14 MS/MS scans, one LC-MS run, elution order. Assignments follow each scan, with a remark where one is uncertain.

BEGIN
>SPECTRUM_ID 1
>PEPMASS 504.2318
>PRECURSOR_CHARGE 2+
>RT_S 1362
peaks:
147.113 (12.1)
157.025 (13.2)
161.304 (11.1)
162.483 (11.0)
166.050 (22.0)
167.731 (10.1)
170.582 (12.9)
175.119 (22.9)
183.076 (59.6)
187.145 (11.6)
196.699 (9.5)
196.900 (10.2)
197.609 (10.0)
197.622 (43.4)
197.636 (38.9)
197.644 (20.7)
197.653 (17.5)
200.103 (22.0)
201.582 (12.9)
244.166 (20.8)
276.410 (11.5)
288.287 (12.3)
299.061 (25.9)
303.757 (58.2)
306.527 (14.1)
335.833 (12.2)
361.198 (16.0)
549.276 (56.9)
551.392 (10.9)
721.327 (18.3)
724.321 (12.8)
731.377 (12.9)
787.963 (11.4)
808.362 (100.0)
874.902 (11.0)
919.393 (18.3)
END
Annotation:
175.12,y1
361.20,y2
549.28,y4
721.33,y6
808.36,y7
200.10,b2
919.39,y8-NH3
183.08,b2-NH3
Rank 1: AQSGDTSWR
Match probability: 0.99
Also possible: n/a
Chemical formula: C41H62N14O16
Order not fixed by the main ion series: A1-Q2, G4-D5, T6-S7

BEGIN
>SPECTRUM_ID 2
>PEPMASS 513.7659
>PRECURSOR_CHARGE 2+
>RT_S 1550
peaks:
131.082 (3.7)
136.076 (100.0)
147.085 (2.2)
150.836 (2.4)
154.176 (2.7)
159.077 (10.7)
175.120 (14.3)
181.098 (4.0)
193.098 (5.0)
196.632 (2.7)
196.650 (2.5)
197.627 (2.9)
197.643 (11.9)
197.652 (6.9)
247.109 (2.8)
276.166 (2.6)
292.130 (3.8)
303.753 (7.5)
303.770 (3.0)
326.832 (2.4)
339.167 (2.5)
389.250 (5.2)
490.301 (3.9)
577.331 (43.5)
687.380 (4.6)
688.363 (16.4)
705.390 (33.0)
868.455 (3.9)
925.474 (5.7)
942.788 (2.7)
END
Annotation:
175.12,y1
276.17,y2
389.25,y3
490.30,y4
577.33,y5
705.39,y6
868.46,y7
925.47,y8
159.08,b2
687.38,y6-H2O
688.36,y6-NH3
131.08,a2
292.13,int(YQ)
136.08,immonium Y
Rank 1: TGYQSTLTR
Match probability: 0.99
Also possible: n/a
Chemical formula: C43H71N13O16
Order not fixed by the main ion series: none

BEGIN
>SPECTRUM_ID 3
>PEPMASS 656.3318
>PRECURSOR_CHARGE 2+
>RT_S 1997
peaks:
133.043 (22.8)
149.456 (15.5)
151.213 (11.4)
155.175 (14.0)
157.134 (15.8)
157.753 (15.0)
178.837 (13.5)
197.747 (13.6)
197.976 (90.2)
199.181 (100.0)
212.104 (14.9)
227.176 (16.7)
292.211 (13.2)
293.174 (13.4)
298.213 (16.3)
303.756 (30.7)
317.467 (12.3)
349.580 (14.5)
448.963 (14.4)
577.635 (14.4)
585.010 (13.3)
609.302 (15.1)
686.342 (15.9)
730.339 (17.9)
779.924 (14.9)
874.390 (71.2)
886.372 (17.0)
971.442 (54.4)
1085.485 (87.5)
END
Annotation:
730.34,y6
874.39,y8
971.44,y9
1085.49,y11
227.18,b2
199.18,a2
212.10,int(GGP)
Rank 1: LLGGPGSEEEAPR
Match probability: 0.90
Also possible: n/a
Chemical formula: C55H90N16O21
Order not fixed by the main ion series: G6-S7, E8-R13

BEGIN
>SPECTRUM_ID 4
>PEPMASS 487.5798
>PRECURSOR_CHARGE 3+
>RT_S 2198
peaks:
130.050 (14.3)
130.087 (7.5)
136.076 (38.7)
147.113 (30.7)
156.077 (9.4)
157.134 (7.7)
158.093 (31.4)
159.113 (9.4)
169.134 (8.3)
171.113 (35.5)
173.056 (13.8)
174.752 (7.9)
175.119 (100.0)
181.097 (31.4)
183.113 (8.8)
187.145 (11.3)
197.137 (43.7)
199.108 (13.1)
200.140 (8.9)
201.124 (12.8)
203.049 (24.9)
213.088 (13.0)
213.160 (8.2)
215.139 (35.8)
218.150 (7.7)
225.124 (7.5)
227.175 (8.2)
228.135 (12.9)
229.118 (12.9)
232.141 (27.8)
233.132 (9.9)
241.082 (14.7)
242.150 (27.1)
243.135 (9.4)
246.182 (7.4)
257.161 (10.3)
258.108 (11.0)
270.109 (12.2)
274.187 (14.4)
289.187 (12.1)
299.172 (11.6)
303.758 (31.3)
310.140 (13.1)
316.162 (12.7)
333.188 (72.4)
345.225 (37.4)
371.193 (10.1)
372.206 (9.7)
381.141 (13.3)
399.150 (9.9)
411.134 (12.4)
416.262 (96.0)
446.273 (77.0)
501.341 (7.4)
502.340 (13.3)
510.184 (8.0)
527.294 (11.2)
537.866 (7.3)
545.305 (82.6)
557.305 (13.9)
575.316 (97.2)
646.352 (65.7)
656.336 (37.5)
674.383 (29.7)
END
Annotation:
175.12,y1
232.14,y2
333.19,y3
446.27,y4
575.32,y5
674.38,y6
242.15,b2
371.19,b3
158.09,y1-NH3
316.16,y3-NH3
557.31,y5-H2O
225.12,b2-NH3
Rank 1: IQEEGTEVELTGR
Match probability: 0.99
Also possible: n/a
Chemical formula: C60H101N17O25
Order not fixed by the main ion series: I1-Q2, E4-E7

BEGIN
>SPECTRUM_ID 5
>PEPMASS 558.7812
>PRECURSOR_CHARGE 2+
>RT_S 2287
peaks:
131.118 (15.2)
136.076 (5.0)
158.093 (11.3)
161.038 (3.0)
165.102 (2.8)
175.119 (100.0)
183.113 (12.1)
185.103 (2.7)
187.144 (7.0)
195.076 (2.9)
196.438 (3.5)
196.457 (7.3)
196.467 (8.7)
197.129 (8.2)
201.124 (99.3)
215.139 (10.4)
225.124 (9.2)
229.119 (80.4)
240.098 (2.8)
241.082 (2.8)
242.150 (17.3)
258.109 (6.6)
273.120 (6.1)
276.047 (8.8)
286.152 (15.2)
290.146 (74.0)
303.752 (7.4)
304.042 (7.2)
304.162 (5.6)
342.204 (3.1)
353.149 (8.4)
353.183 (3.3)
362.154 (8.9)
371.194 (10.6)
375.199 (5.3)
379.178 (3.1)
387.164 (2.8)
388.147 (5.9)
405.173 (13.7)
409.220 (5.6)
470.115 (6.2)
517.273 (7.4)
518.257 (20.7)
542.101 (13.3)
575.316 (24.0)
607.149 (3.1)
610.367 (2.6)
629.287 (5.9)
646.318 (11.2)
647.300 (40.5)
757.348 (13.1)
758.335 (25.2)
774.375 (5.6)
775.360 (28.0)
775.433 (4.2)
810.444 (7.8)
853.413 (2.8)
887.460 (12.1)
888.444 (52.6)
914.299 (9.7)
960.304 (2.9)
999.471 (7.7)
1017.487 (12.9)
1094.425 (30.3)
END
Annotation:
175.12,y1
290.15,y2
405.17,y3
518.26,y4
646.32,y5
775.36,y6
888.44,y7
229.12,b2
342.20,b3
158.09,y1-NH3
273.12,y2-NH3
387.16,y3-H2O
388.15,y3-NH3
629.29,y5-NH3
757.35,y6-H2O
758.34,y6-NH3
379.18,y6-H2O²⁺
201.12,a2
240.10,int(EQ-H2O)
242.15,int(QL)
258.11,int(EQ)
353.18,int(LEQ-H2O)
371.19,int(LEQ)
Rank 1: DLLEQLDDR
Match probability: 0.99
Also possible: n/a
Chemical formula: C46H77N13O19
Order not fixed by the main ion series: D1-L2

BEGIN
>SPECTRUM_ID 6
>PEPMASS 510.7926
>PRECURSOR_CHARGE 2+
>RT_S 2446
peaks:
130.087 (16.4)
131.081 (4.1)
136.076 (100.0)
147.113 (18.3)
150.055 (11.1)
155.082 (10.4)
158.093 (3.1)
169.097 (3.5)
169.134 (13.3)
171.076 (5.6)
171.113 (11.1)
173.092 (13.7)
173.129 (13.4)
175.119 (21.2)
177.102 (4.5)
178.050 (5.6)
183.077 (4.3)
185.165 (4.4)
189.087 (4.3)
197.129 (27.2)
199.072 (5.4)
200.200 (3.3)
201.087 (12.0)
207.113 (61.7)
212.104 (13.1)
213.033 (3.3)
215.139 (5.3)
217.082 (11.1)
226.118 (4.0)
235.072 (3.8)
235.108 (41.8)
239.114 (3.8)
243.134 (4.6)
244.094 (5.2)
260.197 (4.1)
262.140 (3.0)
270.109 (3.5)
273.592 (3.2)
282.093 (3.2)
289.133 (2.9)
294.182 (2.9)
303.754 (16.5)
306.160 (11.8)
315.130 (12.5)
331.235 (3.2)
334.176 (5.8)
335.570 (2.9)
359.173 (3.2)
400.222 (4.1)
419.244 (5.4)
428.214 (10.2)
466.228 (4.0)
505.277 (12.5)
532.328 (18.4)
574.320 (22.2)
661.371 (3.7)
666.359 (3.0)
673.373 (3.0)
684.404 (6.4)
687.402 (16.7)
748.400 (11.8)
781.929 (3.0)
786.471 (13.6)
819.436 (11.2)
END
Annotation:
147.11,y1
260.20,y2
331.24,y3
574.32,y6
687.40,y7
786.47,y8
235.11,b2
334.18,b3
130.09,y1-NH3
207.11,a2
171.11,int(LG)
173.09,int(EA-CO)
183.08,int(EA-H2O)
201.09,int(EA)
244.09,int(GGE)
315.13,int(GGEA)
136.08,immonium Y
Rank 1: AYVLGGEALK
Match probability: 0.99
Also possible: n/a
Chemical formula: C47H77N11O14
Order not fixed by the main ion series: A1-Y2, G5-E7

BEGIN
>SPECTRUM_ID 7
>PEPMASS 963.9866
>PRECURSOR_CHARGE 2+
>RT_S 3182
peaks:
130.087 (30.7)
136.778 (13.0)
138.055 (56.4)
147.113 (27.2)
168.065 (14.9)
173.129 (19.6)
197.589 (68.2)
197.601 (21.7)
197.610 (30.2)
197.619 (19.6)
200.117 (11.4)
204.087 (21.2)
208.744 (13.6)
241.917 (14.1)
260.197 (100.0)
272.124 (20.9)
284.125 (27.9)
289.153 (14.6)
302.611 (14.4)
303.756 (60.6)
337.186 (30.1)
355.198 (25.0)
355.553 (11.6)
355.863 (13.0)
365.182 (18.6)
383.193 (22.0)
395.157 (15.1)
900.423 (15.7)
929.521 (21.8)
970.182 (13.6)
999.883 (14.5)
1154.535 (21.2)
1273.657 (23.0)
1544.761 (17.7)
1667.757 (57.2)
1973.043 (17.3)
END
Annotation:
147.11,y1
260.20,y2
929.52,y8
1273.66,y11
1544.76,y14
284.13,b3
383.19,b4
1154.54,b11
1667.76,b16
130.09,y1-NH3
365.18,b4-H2O
355.20,a4
272.12,int(VGD)
Rank 1: [-17.0265]-QATVGDVNTERPGMLDLK
Match probability: 0.90
Also possible: n/a
Chemical formula: C81H135N23O29S
Order not fixed by the main ion series: Q1-T3, G5-V7, N8-E10, P12-D16

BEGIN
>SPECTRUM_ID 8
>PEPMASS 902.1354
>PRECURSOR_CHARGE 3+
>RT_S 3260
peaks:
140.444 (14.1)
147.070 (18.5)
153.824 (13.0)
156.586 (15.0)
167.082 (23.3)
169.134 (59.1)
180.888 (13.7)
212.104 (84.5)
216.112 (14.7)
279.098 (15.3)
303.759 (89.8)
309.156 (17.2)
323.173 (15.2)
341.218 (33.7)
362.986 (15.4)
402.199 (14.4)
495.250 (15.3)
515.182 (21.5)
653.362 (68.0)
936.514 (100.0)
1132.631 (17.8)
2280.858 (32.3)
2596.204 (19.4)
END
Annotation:
341.22,y3
653.36,y6
936.51,y9
1132.63,y11
279.10,b2
309.16,int(PNP)
Rank 1: YDIPATAATATSPTPNPVPSVPTNPPK
Match probability: 0.60
Also possible: something else (0.40)

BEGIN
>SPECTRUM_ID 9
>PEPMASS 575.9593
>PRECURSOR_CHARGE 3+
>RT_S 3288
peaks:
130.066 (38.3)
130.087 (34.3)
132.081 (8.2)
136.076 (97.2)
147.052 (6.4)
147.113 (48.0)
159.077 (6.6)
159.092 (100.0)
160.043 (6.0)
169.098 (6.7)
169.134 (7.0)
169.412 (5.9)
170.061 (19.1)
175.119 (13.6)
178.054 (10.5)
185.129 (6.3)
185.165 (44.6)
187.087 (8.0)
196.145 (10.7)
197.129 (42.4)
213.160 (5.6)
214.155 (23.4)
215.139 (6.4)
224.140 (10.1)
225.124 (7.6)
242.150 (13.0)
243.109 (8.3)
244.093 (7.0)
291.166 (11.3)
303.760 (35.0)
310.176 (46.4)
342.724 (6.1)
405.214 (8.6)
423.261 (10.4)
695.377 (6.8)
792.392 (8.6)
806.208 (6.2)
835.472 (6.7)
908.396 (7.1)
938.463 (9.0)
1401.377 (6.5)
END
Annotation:
147.11,y1
310.18,y2
423.26,y3
835.47,y7
242.15,b2
405.21,b3
130.09,y1-NH3
224.14,b2-H2O
225.12,b2-NH3
214.16,a2
243.11,int(NQ)
136.08,immonium Y
159.09,immonium W
Rank 1: QLYAWNDGNQIIYK
Match probability: 0.90
Also possible: n/a
Chemical formula: C80H116N20O23
Order not fixed by the main ion series: Q1-L2, A4-D7, G8-I11

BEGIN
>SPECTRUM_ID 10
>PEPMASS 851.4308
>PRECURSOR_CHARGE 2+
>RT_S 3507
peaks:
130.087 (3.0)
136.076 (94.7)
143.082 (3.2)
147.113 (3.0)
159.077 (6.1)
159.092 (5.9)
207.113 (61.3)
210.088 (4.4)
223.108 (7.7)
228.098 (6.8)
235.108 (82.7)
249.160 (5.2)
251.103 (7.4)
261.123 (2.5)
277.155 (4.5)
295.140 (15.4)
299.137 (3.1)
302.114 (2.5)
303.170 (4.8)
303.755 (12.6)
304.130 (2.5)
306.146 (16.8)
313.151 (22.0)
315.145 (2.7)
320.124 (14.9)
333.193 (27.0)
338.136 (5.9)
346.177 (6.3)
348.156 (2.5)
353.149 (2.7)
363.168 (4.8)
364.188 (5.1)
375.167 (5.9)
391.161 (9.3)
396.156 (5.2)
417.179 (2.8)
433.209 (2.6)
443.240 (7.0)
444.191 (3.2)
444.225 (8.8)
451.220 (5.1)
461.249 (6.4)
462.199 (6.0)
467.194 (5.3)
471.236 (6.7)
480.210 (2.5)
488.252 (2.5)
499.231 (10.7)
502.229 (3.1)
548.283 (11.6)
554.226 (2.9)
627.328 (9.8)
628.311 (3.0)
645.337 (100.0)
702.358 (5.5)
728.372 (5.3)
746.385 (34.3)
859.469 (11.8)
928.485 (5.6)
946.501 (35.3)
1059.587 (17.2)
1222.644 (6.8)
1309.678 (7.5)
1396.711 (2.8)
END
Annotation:
147.11,y1
333.19,y2
461.25,y3
548.28,y4
645.34,y5
746.39,y6
859.47,y7
946.50,y8
1059.59,y9
1222.64,y10
1309.68,y11
1396.71,y12
235.11,b2
306.15,b3
480.21,b5
130.09,y1-NH3
443.24,y3-H2O
444.23,y3-NH3
627.33,y5-H2O
628.31,y5-NH3
728.37,y6-H2O
928.49,y8-H2O
375.17,b4-H2O
462.20,b5-H2O
207.11,a2
143.08,int(AA)
159.08,int(AS)
223.11,int(SY-CO)
249.16,int(YL-CO)
251.10,int(SY)
277.16,int(YL)
295.14,int(PSQ-H2O)
313.15,int(PSQ)
315.15,int(QW)
320.12,int(SSY-H2O)
338.14,int(SSY)
346.18,int(SYL-H2O)
364.19,int(SYL)
451.22,int(SSYL)
499.23,int(PSQW)
136.08,immonium Y
159.09,immonium W
Rank 1: YAASSYLSLTPSQWK
Match probability: 0.99
Also possible: n/a
Chemical formula: C79H116N18O24
Order not fixed by the main ion series: Y1-A2

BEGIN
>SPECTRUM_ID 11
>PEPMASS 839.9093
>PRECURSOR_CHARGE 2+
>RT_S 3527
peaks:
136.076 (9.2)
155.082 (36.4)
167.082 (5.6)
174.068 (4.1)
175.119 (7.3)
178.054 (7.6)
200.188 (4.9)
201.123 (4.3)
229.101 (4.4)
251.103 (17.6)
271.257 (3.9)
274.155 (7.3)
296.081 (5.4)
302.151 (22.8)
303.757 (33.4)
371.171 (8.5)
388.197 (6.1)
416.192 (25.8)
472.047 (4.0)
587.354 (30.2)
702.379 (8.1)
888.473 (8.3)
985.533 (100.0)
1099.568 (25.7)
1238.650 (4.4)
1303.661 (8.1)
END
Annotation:
175.12,y1
587.35,y5
702.38,y6
888.47,y8
985.53,y9
1099.57,y10
1303.66,y12
251.10,a2
155.08,int(PG)
302.15,int(PGF)
416.19,int(PGFN)
136.08,immonium Y
Rank 1: DYPGFNPSVDAEVIR
Match probability: 0.99
Also possible: n/a
Chemical formula: C75H111N19O25
Order not fixed by the main ion series: D1-P3, G4-F5, S8-V9, A11-I14

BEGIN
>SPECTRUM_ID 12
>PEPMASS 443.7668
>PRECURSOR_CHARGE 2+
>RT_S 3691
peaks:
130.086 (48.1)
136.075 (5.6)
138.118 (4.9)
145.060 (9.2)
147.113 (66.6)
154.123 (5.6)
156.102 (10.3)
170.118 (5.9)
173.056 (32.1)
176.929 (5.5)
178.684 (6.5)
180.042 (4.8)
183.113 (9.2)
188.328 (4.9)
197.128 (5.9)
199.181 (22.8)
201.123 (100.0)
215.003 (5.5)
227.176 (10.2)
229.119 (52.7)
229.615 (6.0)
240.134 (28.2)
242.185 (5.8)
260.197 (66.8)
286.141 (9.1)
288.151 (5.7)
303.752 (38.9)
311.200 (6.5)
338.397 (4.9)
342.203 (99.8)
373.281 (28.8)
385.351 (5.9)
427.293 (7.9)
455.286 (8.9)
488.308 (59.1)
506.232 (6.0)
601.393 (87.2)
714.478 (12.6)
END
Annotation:
147.11,y1
260.20,y2
373.28,y3
488.31,y4
601.39,y5
714.48,y6
173.06,b2
286.14,b3
130.09,y1-NH3
242.19,y2-H2O
145.06,a2
199.18,int(IL-CO)
201.12,int(DI-CO)
227.18,int(IL)
229.12,int(DI)
342.20,int(DIL)
455.29,int(ILDI)
Rank 1: GDILDILK
Match probability: 0.99
Also possible: n/a
Chemical formula: C40H71N9O13
Order not fixed by the main ion series: G1-D2

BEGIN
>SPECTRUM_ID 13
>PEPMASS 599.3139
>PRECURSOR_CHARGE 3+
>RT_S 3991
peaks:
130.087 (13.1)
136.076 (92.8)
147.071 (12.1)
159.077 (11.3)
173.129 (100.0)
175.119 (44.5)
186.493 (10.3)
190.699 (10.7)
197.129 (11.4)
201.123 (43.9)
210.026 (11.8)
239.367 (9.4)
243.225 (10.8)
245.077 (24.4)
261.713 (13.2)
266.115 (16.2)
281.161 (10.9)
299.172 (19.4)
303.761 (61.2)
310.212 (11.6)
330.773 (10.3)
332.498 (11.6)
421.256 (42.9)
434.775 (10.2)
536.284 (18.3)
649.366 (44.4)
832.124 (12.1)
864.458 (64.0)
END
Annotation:
175.12,y1
421.26,y3
536.28,y4
649.37,y5
864.46,y8
201.12,b2
173.13,a2
159.08,int(TG)
136.08,immonium Y
Rank 1: SLEGPALYTGSALDFVR
Match probability: 0.90
Also possible: n/a
Chemical formula: C81H126N20O26
Order not fixed by the main ion series: S1-L2, E3-T9, G10-A12, F15-V16

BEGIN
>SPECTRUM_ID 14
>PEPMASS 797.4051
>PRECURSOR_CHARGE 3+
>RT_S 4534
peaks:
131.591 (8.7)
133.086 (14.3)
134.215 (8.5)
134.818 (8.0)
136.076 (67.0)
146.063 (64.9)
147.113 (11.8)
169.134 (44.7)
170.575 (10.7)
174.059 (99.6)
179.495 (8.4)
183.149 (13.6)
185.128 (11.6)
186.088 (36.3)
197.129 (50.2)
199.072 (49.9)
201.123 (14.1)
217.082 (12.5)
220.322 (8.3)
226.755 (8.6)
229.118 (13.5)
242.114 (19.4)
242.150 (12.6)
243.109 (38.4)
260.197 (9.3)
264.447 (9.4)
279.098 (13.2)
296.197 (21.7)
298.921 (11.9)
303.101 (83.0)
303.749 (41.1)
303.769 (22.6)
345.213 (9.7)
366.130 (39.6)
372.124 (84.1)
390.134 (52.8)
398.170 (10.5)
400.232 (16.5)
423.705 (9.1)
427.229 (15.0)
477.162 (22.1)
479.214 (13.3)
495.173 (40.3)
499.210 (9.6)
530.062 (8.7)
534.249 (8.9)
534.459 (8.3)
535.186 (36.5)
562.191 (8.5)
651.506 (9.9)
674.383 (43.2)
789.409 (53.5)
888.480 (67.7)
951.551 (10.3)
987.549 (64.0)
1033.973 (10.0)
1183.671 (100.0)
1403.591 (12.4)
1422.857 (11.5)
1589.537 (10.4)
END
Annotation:
147.11,y1
260.20,y2
674.38,y7
789.41,y8
888.48,y9
987.55,y10
1183.67,y12
174.06,b1
303.10,b2
390.13,b3
372.12,b3-H2O
535.19,b4-H2O
146.06,a1
169.13,int(PV-CO)
185.13,int(IA)
186.09,int(AN)
197.13,int(PV)
199.07,int(ES-H2O)
201.12,int(DI-CO)
217.08,int(ES)
229.12,int(DI)
243.11,int(NQ)
279.10,int(YD)
296.20,int(PVV)
366.13,int(SYD)
427.23,int(IANQ)
479.21,int(SYDI)
495.17,int(ESYD)
136.08,immonium Y
Rank 1: [+42.0106]-MESYDIIANQPVVVDNGSGVIK
Match probability: 0.90
Also possible: n/a
Chemical formula: C104H168N26O36S
Order not fixed by the main ion series: Y4-Q10, P11-V12, N16-V20

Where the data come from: Origin (species): Equus caballus. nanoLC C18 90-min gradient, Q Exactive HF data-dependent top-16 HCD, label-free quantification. enzyme=trypsin. Analysis was carried out on Q Exactive HF.